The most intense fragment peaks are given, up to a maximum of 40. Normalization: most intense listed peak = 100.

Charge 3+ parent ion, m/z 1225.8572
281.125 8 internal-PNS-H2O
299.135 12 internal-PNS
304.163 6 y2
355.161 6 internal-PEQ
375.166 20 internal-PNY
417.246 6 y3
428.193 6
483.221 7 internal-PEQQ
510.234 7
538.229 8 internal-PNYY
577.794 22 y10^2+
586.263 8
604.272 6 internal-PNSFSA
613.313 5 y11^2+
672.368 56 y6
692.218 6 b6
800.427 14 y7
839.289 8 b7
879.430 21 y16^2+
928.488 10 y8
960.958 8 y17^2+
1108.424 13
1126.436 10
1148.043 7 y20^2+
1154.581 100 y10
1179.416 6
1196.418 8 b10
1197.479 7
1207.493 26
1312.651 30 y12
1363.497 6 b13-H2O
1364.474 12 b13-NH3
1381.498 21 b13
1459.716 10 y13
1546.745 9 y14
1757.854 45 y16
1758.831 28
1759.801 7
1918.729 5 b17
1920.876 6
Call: DGPMC(cam)MFDNQGGAPNYYPNSFSAPEQQPSALER, 0.99
PTMs: carbamidomethylation on C5
Theoretical neutral mass: 3674.5501 Da
Precursor error: -0.1 ppm
Share of listed intensity explained: 79%
Backbone bonds with an ion: 16 of 32
Source protein: Catalase (CAT, F7D854)
Species: Equus caballus
Neutral mass: 3674.550 Da
Order taken from the database: D1-M6, D8-Q10, G11-A13, P14-Y16, P18-N19, P24-E25, P28-A30, E32-R33

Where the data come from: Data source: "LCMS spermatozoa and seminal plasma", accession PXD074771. Sample origin: Equus caballus. Conditions of this sample: material: seminal plasma. Enzymatic digestion was performed using trypsin. Which instrument and fragmentation? Q Exactive HF and HCD.